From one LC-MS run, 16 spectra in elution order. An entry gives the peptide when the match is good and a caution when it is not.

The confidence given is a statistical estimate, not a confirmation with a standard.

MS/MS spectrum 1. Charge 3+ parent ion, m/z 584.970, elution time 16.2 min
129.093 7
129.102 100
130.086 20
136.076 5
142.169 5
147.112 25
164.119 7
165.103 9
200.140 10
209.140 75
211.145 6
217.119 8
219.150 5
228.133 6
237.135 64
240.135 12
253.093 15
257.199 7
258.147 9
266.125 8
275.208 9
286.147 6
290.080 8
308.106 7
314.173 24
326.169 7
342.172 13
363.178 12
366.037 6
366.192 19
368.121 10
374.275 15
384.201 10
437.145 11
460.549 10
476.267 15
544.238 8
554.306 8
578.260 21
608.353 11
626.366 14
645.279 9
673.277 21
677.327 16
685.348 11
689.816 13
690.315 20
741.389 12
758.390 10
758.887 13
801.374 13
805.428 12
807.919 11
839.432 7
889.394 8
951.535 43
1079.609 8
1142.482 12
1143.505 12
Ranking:
- HVFC[Carbamidomethyl]EKPIDHDVKK picked at isotope +1 (confidence 99%)
Assignments: 129.102 = y1-H2O, 130.086 = y1-NH3, 147.112 = y1, 209.140 = a2, 211.145 = int. PI, 237.135 = b2, 240.135 = int. EK-H2O, 253.093 = int. DH, 257.199 = y2-H2O, 258.147 = int. EK, 275.208 = y2, 290.080 = int. C[Carbamidomethyl]E, 308.106 = int. FC[Carbamidomethyl], 326.169 = int. PID, 366.192 = b3-H2O, 368.121 = int. DHD, 374.275 = y3, 384.201 = b3, 476.267 = y8²⁺, 544.238 = b4, 578.260 = int. PIDHD, 608.353 = y5-H2O, 626.366 = y5, 645.279 = a5, 673.277 = b5, 677.327 = int. PIDHDV, 689.816 = b11²⁺, 690.315 = b11²⁺ 13C, 741.389 = y6, 758.390 = y12²⁺, 758.887 = y12²⁺ 13C, 801.374 = b6, 807.919 = y13²⁺, 951.535 = y8, 1079.609 = y9

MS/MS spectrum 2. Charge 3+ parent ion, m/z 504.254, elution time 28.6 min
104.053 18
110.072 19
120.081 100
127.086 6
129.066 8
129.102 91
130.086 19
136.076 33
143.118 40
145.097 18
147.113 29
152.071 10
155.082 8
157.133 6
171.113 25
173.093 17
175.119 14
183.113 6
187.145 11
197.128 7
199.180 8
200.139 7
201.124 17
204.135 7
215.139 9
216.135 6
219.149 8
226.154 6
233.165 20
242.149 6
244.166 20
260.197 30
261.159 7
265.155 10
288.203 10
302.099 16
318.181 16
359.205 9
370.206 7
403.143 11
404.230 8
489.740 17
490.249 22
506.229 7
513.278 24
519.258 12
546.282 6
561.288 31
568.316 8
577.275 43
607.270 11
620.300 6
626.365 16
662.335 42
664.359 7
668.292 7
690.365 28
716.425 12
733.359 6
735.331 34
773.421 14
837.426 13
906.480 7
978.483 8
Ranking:
- GAKFDTDLTADDLK picked at isotope +1 (confidence 99%)
Assignments: 120.081 = b3-H2O²⁺, 129.066 = b2, 129.102 = y1-H2O, 130.086 = y1-NH3, 147.113 = y1, 260.197 = y2, 302.099 = int. ADD, 403.143 = int. TADD, 404.230 = b4, 490.249 = y4, 519.258 = b5, 561.288 = y5, 620.300 = b6, 662.335 = y6, 735.331 = b7

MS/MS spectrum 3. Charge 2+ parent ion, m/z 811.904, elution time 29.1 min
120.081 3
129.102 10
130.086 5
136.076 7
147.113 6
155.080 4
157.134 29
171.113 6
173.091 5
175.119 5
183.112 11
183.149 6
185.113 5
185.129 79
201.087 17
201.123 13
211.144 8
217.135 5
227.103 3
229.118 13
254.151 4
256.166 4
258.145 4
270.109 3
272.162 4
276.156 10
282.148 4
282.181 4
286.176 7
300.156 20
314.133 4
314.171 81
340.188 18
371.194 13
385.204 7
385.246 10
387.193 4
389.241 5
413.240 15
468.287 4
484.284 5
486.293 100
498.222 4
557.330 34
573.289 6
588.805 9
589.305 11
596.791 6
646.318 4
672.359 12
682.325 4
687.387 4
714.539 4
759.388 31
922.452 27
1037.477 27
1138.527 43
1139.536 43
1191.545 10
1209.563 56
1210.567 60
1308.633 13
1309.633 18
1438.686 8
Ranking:
- LAEVATDYSDAPLEK picked at isotope +1 (confidence 99%)
Assignments: 129.102 = y1-H2O, 130.086 = y1-NH3, 136.076 = Y immonium, 147.113 = y1, 155.080 = int. AT-H2O, 157.134 = a2, 171.113 = int. VA, 173.091 = int. AT, 183.149 = int. PL-CO, 185.129 = b2, 201.087 = int. AE, 201.123 = int. EV-CO, 211.144 = int. PL, 229.118 = int. EV, 254.151 = int. VAT-H2O, 258.145 = y2-H2O, 272.162 = int. VAT, 276.156 = y2, 282.181 = int. APL, 286.176 = a3, 300.156 = int. AEV, 314.171 = b3, 340.188 = int. PLE, 371.194 = y7-H2O²⁺, 385.246 = a4, 389.241 = y3, 413.240 = b4, 486.293 = y4, 557.330 = y5, 672.359 = y6, 759.388 = y7, 922.452 = y8, 1037.477 = y9, 1138.527 = y10, 1139.536 = y10 13C, 1191.545 = y11-H2O, 1209.563 = y11, 1210.567 = y11 13C, 1308.633 = y12, 1309.633 = y12 13C

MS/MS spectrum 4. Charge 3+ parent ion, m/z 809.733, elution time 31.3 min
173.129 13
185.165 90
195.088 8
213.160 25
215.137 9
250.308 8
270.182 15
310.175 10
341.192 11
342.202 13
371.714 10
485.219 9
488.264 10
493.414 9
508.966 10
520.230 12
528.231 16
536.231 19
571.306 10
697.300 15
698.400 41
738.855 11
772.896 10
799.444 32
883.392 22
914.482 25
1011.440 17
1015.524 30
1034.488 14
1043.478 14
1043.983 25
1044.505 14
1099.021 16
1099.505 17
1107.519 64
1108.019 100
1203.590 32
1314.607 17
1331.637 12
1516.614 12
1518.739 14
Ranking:
- VIGASEQSHSVQGMTDTPIFGHK picked at isotope +1 (confidence 98%)
Assignments: 185.165 = a2, 195.088 = int. GH, 213.160 = b2, 270.182 = b3, 341.192 = y3, 488.264 = y4, 698.400 = y6, 799.444 = y7, 914.482 = y8, 1015.524 = y9, 1034.488 = b20-H2O²⁺, 1043.478 = y19²⁺, 1043.983 = y19²⁺ 13C, 1099.021 = y21-NH3²⁺, 1107.519 = y21²⁺, 1108.019 = y21²⁺ 13C, 1203.590 = y11, 1314.607 = y12-NH3, 1331.637 = y12

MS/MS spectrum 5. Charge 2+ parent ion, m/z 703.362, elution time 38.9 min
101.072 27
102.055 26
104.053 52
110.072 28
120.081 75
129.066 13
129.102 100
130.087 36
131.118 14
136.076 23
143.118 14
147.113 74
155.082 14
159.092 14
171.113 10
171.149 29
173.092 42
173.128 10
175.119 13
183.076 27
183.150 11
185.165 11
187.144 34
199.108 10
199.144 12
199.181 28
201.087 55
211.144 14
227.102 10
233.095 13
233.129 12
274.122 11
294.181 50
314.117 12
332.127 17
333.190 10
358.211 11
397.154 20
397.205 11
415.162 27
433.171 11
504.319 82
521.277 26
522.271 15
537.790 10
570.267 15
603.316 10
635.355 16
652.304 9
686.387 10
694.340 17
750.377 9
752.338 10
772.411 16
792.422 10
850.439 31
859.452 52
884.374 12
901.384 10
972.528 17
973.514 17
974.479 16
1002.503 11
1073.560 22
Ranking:
- EAMTISHMPLFK picked at isotope +1 (confidence 90%)
Assignments: 102.055 = a1, 104.053 = M immonium, 110.072 = H immonium, 120.081 = F immonium, 129.102 = y1-H2O, 130.087 = y1-NH3, 147.113 = y1, 173.092 = a2, 183.076 = b2-H2O, 183.150 = int. PL-CO, 201.087 = b2, 211.144 = int. PL, 233.095 = int. MT, 294.181 = y2, 314.117 = b3-H2O, 332.127 = b3, 358.211 = int. PLF, 415.162 = b4-H2O, 433.171 = b4, 504.319 = y4, 635.355 = y5, 694.340 = parent-NH3²⁺, 752.338 = b7-H2O, 772.411 = y6, 859.452 = y7, 901.384 = b8, 972.528 = y8, 1073.560 = y9

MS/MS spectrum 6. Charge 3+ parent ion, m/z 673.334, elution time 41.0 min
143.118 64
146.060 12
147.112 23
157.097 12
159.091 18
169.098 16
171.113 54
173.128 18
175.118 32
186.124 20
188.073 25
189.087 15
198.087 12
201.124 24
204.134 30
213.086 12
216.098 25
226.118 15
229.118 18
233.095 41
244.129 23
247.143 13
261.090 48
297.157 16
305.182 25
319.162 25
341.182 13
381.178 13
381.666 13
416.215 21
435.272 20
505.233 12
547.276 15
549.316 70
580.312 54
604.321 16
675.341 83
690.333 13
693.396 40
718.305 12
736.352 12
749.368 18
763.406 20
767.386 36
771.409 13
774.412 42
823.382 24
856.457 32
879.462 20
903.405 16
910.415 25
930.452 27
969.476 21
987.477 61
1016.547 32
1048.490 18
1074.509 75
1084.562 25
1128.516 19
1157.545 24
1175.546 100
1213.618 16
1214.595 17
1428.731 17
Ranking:
- METN[Deamidated]ISKEDLYLFQTGK (confidence 85%)
Assignments: 147.112 = y1, 186.124 = y2-H2O, 204.134 = y2, 233.095 = a2, 261.090 = b2, 305.182 = y3, 416.215 = y4-NH3, 580.312 = y5, 693.396 = y6, 771.409 = y13²⁺, 856.457 = y7, 879.462 = y15²⁺, 1084.562 = y9, 1213.618 = y10, 1428.731 = y12

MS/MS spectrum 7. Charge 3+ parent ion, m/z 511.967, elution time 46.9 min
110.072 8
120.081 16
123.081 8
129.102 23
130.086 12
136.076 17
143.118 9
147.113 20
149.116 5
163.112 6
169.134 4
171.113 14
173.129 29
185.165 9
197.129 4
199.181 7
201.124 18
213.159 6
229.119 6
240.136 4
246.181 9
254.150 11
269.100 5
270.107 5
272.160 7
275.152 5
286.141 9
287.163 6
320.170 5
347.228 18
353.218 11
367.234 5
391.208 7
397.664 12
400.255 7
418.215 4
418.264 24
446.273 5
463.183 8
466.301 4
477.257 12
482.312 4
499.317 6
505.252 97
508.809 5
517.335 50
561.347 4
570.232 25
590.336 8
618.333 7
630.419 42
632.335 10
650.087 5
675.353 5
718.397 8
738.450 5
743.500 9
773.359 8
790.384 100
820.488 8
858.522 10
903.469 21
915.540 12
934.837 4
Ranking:
- RYANIGDIIVATVK picked at isotope +1 (confidence 99%)
Assignments: 129.102 = y1-H2O, 130.086 = y1-NH3, 136.076 = Y immonium, 143.118 = int. IG-CO, 147.113 = y1, 171.113 = int. IG, 185.165 = int. IV-CO, 201.124 = y4-NH3²⁺, 213.159 = int. IV, 229.119 = int. DI, 246.181 = y2, 254.150 = int. VAT-H2O, 272.160 = int. VAT, 286.141 = int. IGD, 320.170 = b2, 347.228 = y3, 391.208 = b3, 400.255 = y4-H2O, 418.264 = y4, 477.257 = a4, 499.317 = y5-H2O, 505.252 = b4, 517.335 = y5, 590.336 = a5, 618.333 = b5, 630.419 = y6, 675.353 = b6, 743.500 = y7, 773.359 = b7-NH3, 790.384 = b7, 858.522 = y8, 903.469 = b8, 915.540 = y9

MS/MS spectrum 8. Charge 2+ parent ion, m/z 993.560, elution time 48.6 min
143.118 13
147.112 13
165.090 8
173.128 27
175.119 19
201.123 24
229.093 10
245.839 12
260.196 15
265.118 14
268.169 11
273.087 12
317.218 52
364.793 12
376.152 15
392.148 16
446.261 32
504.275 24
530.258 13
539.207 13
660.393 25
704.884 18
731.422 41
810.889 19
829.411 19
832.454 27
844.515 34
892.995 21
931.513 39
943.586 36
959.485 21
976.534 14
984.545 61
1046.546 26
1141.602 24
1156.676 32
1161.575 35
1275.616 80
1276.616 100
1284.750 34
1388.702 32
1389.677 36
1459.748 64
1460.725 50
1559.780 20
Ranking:
- SLGSNNKQNVVLATIEGLK picked at isotope +1 (confidence 99%)
Assignments: 147.112 = y1, 173.128 = a2, 201.123 = b2, 229.093 = int. NN, 260.196 = y2, 317.218 = y3, 446.261 = y4, 660.393 = y6, 704.884 = b14-H2O²⁺, 731.422 = y7, 829.411 = b8, 844.515 = y8, 892.995 = y17²⁺, 943.586 = y9, 984.545 = parent-NH3²⁺, 1141.602 = b11, 1156.676 = y11, 1284.750 = y12

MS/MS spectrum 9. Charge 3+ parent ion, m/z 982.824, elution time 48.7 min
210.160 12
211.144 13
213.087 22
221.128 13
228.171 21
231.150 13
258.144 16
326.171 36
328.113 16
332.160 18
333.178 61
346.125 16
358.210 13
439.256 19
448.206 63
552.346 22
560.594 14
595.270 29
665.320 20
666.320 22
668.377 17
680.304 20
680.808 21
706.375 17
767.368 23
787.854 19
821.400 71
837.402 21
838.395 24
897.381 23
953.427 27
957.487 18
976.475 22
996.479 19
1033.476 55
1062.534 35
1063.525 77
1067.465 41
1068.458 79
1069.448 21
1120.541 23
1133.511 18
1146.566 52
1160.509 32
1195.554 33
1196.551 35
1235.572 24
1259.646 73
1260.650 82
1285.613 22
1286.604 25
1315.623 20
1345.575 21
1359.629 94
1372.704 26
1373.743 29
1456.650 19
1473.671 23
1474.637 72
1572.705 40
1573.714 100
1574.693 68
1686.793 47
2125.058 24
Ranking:
- KVFTTEDPDLLIVDYKDDATAFN[Deamidated]GEK picked at isotope +1 (confidence 90%)
Assignments: 210.160 = b2-H2O, 211.144 = b2-NH3, 213.087 = int. DP, 228.171 = b2, 258.144 = y2-H2O, 326.171 = int. PDL, 328.113 = int. DPD, 333.178 = y3, 346.125 = int. TED, 358.210 = b3-NH3, 439.256 = int. PDLL, 448.206 = y4, 595.270 = y5, 666.320 = y6, 680.304 = y12²⁺, 680.808 = y12²⁺ 13C, 706.375 = b6, 767.368 = y7, 821.400 = b7, 838.395 = y8, 953.427 = y9, 976.475 = parent-H2O³⁺, 1033.476 = b9, 1068.458 = y10, 1120.541 = y20²⁺, 1146.566 = b10, 1196.551 = y11, 1235.572 = y22²⁺, 1259.646 = b11, 1260.650 = b11 13C, 1359.629 = y12, 1456.650 = y13-H2O, 1474.637 = y13, 1573.714 = y14, 1686.793 = y15, 2125.058 = y19

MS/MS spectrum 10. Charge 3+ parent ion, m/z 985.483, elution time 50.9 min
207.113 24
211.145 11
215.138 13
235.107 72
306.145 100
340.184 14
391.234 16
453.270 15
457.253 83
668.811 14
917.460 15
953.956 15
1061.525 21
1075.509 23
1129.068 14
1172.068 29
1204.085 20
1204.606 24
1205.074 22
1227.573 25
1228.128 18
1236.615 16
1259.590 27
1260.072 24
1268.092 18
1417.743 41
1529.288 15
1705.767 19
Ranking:
- YAAIQSGIMLTVHAYTGDQM[Oxidation]TLDGPQR picked at isotope +1 (confidence 65%)
- YAAIQSGIMLTVH[Oxidation]AYTGDQMTLDGPQR picked at isotope +1 (confidence 10%)
- YAAIQSGIM[Oxidation]LTVHAYTGDQMTLDGPQR picked at isotope +1 (confidence 10%)
Assignments for the leading candidate: 207.113 = a2, 215.138 = int. LT, 235.107 = b2, 306.145 = b3, 457.253 = y4, 917.460 = b9-H2O, 1061.525 = y9, 1075.509 = y19²⁺, 1204.085 = y22²⁺, 1259.590 = y23-NH3²⁺, 1268.092 = y23²⁺, 1705.767 = y15

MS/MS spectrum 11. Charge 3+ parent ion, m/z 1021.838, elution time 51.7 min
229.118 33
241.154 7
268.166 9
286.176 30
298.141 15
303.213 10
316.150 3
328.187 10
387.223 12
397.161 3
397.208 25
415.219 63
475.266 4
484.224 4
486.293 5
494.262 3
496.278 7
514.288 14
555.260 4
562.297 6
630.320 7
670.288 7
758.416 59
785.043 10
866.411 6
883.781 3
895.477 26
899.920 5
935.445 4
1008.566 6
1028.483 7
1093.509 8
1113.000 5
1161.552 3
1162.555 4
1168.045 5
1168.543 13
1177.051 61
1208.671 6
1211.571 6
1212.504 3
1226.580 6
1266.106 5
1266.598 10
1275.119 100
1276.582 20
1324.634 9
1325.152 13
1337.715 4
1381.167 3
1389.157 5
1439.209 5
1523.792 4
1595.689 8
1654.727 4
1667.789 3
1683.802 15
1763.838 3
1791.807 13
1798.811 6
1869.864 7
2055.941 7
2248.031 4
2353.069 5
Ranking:
- SVVEVPVPAEWADC[Carbamidomethyl]GEESLLHPVSGDRK picked at isotope +1 (confidence 99%)
Assignments: 229.118 = int. VE, 268.166 = b3-H2O, 286.176 = b3, 298.141 = int. PAE, 303.213 = y2, 328.187 = int. VVE, 387.223 = a4, 397.208 = b4-H2O, 415.219 = b4, 475.266 = y4, 486.293 = a5, 494.262 = int. PVPAE, 496.278 = b5-H2O, 514.288 = b5, 555.260 = int. PAEWA, 562.297 = y5, 670.288 = int. PAEWAD, 758.416 = y7, 895.477 = y8, 899.920 = y16²⁺, 935.445 = y17²⁺, 1008.566 = y9, 1028.483 = y18²⁺, 1168.045 = y21-H2O²⁺, 1168.543 = y21-NH3²⁺, 1177.051 = y21²⁺, 1208.671 = y11, 1226.580 = y22²⁺, 1266.106 = y23-H2O²⁺, 1266.598 = y23-NH3²⁺, 1275.119 = y23²⁺, 1324.634 = y24²⁺, 1337.715 = y12, 1389.157 = y25²⁺, 1523.792 = y14, 1683.802 = y15, 1798.811 = y16, 1869.864 = y17, 2055.941 = y18, 2353.069 = y21

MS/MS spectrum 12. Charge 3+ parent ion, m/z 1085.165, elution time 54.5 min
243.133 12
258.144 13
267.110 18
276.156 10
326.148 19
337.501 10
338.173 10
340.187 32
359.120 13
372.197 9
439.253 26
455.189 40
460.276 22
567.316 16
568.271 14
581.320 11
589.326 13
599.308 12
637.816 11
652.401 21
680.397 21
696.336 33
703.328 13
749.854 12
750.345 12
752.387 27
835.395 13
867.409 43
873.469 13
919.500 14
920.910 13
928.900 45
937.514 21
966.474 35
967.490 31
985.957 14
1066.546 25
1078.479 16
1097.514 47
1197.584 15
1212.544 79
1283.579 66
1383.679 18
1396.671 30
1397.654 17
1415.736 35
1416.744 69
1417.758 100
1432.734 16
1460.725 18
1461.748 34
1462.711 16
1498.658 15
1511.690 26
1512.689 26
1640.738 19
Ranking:
- TSHEIQKIEMWDNEDLADMVDYEALEK picked at isotope +1 (confidence 99%)
Assignments: 243.133 = int. EI, 258.144 = y2-H2O, 267.110 = int. HE, 276.156 = y2, 326.148 = b3, 359.120 = int. DNE, 455.189 = b4, 460.276 = y4, 568.271 = b5, 589.326 = y5, 599.308 = b10²⁺, 696.336 = b6, 749.854 = b12²⁺, 752.387 = y6, 867.409 = y7, 919.500 = b8-H2O, 928.900 = b15²⁺, 937.514 = b8, 966.474 = y8, 1066.546 = b9, 1078.479 = b18²⁺, 1097.514 = y9, 1197.584 = b10, 1212.544 = y10, 1283.579 = y11, 1383.679 = b11, 1396.671 = y12, 1511.690 = y13, 1512.689 = y13 13C, 1640.738 = y14

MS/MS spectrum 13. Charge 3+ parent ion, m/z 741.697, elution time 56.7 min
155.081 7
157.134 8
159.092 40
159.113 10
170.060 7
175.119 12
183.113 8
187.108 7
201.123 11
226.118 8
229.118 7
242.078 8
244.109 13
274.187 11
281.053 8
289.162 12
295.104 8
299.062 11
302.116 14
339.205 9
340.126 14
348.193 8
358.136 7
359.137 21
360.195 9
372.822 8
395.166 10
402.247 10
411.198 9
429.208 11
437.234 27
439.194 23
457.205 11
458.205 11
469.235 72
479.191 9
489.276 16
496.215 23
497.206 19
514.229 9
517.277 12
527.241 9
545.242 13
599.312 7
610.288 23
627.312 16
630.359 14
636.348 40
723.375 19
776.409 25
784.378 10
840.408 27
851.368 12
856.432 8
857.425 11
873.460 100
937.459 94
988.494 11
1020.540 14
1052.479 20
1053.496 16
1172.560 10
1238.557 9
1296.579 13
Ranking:
- EGGNVGIISVGWDPGM[Oxidation]FSLNR picked at isotope +2 (confidence 90%)
- EGGNVGIISVGWDP[Oxidation]GMFSLNR picked at isotope +2 (confidence 5%)
Assignments for the leading candidate: 155.081 = int. PG, 159.092 = W immonium, 159.113 = int. SV-CO, 175.119 = y1, 183.113 = int. IS-H2O, 187.108 = int. SV, 201.123 = int. IS, 244.109 = int. GW, 289.162 = y2, 302.116 = int. WD, 340.126 = b4-H2O, 348.193 = int. FSL, 358.136 = b4, 359.137 = int. GWD, 402.247 = y3, 429.208 = a5, 437.234 = y8-CH4SO²⁺, 439.194 = b5-H2O, 457.205 = b5, 458.205 = int. VGWD, 469.235 = y8²⁺, 489.276 = y4, 496.215 = b6-H2O, 497.206 = b6-NH3, 514.229 = b6, 599.312 = a7, 610.288 = b7-NH3, 627.312 = b7, 636.348 = y5, 723.375 = b8-NH3, 776.409 = y7-CH4SO, 840.408 = y7, 873.460 = y8-CH4SO, 937.459 = y8, 1052.479 = y9, 1238.557 = y10

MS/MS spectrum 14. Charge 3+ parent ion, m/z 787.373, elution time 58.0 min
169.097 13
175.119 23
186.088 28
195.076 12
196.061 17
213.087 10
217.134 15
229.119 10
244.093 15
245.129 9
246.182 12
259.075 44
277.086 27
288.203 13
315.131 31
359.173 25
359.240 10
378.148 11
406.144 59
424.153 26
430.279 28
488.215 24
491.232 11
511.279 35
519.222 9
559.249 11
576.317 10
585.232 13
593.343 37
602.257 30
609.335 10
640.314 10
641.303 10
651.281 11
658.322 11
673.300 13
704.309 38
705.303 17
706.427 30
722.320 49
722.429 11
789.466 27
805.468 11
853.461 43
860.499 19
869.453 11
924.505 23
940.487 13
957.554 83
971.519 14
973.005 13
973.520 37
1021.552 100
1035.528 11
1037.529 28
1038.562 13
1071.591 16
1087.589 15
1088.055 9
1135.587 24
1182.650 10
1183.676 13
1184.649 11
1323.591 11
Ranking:
- EM[Oxidation]FLNAPFNENPAM[Dioxidation]LYAAIR (confidence 90%)
Assignments: 175.119 = y1, 213.087 = b2-CH4SO, 259.075 = b2-H2O, 277.086 = b2, 288.203 = y2, 359.173 = int. PFN, 359.240 = y3, 406.144 = b3-H2O, 424.153 = b3, 430.279 = y4, 488.215 = int. PFNE, 519.222 = b4-H2O, 576.317 = y5-NH3, 593.343 = y5, 602.257 = int. PFNEN, 651.281 = b5, 658.322 = b6-CH4SO, 704.309 = b6-H2O, 705.303 = b6-NH3, 706.427 = y6, 722.320 = b6, 869.453 = y7, 940.487 = y8, 1037.529 = y9, 1323.591 = b11

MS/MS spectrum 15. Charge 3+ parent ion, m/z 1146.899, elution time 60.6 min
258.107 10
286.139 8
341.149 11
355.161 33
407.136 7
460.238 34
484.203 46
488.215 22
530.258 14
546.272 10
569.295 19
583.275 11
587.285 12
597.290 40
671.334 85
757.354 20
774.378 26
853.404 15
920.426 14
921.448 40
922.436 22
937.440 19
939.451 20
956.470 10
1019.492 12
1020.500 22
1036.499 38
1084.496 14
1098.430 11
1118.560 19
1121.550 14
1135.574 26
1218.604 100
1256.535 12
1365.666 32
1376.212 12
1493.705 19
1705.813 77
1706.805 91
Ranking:
- DLGFQNVYVVPEQELPDGAFPTVSYPNPESK picked at isotope +2 (confidence 90%)
Assignments: 258.107 = int. EQ, 286.139 = b3, 355.161 = int. PEQ, 460.238 = y4, 484.203 = int. PEQE, 488.215 = int. PDGAF, 597.290 = int. PEQEL, 671.334 = y6, 757.354 = b7-NH3, 774.378 = b7, 853.404 = y16²⁺, 920.426 = b8-NH3, 937.440 = b8, 1019.492 = b9-NH3, 1020.500 = y9, 1036.499 = b9, 1118.560 = b10-NH3, 1121.550 = y10, 1135.574 = b10, 1218.604 = y11, 1365.666 = y12, 1493.705 = y14, 1705.813 = y16, 1706.805 = y16 13C

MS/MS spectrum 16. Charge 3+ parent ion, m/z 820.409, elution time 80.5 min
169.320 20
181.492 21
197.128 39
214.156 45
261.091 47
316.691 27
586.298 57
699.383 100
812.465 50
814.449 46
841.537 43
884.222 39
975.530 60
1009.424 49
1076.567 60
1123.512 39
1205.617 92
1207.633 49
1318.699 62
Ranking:
- QLDGSYFTDLIETYLLSNTHK picked at isotope +1 (confidence 75%)
- Q[Deamidated]LDGSYFTDLIETYLLSNTHK (confidence 10%)
Assignments for the leading candidate: 214.156 = a2, 586.298 = y5, 699.383 = y6, 812.465 = y7, 975.530 = y8, 1009.424 = b9-H2O, 1076.567 = y9, 1123.512 = b10-NH3, 1205.617 = y10, 1318.699 = y11

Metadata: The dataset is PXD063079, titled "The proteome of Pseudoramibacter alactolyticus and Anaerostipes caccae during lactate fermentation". The study's record names Anaerostipes caccae and Pseudoramibacter alactolyticus. Mid-exponential cell pellets lysed by bead beating in deoxycholate/B-PER, TCA precipitation, reduction/alkylation, trypsin digestion, C18 tip cleanup; label-free nanoLC-MS/MS on Q Exactive, C18, positive mode, Top10 DDA. Sample conditions: material: cells; time: mid-exponential phase. enzyme=trypsin. MS/MS on Q Exactive, fragmentation by HCD.